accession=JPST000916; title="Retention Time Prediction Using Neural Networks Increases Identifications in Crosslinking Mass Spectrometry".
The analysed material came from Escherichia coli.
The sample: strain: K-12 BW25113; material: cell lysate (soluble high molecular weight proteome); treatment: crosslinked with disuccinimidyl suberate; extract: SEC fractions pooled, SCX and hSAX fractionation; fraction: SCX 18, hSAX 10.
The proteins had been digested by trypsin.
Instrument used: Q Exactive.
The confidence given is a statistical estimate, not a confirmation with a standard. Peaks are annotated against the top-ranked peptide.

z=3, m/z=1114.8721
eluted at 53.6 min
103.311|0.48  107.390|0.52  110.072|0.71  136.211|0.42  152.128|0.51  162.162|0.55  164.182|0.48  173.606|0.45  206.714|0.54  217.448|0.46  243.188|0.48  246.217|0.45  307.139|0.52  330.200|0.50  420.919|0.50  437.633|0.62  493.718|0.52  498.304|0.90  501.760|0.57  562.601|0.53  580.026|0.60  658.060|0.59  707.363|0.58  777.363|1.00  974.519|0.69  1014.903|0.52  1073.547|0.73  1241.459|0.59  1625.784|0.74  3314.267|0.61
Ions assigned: 777.36 -> y7; 498.30 -> b4; 501.76 -> b8 2+; 1073.55 -> b9; 110.07 -> imm H
Candidates, best first:
* RLIDYGFHAPTM(ox)SFPVAGTLM(ox)VEPTESESK - weak